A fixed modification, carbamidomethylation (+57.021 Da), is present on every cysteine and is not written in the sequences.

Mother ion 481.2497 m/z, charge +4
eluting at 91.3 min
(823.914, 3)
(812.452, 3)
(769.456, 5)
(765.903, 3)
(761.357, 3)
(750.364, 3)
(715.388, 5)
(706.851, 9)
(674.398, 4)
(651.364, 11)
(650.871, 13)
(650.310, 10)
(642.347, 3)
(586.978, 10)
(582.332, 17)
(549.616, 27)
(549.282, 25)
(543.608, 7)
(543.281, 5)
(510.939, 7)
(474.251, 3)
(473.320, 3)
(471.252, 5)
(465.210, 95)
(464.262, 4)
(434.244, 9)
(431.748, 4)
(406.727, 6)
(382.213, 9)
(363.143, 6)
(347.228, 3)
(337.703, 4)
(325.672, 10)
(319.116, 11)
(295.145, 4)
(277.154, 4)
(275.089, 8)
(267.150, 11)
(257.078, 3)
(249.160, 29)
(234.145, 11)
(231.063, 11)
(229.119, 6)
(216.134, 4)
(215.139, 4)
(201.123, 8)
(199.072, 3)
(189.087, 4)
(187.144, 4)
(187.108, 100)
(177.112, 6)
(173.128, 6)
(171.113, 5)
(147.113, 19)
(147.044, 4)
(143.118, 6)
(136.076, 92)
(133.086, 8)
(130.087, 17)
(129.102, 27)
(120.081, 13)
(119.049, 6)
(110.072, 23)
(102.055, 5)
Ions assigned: y1 +K at 147.113 | y2 +S at 234.145 | y3 +L at 347.228 | y11(2+) at 582.332 | y12(2+) +H at 650.871 | y12(3+) at 434.244 | y13(2+) +E at 715.388 | y14(2+) +T at 765.903 | y14(3+) at 510.939 | y15(3+) +D at 549.282 | y16(3+) +I at 586.978 | b2 +YI at 277.154 | y1-H2O at 129.102 | y1-NH3 at 130.087 | y2-H2O at 216.134 | y12-NH3(2+) at 642.347 | a2 at 249.160 | Imm-E at 102.055 | Imm-H at 110.072 | Imm-F at 120.081 | Imm-Y at 136.076 | y15(3+) isotope at 549.616
Assignment: YIDTEHGGSQARFLLSK - almost certain, 99%
Formula: C85H132N24O27 | Calculated monoisotopic mass: 1920.9694 Da | Error: +0.2 ppm | Intensity explained: 46% | Cleavages seen: 9 of 16 | Source protein: Protein transport protein Sec23A (SEC23A, Q15436) | Neutral mass: 1920.970 Da

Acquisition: Source species: Homo sapiens. Recorded for this sample: method: Q Exactive, LC-MS/MS. The proteins underwent trypsin digestion. Ion dissociation was performed by HCD.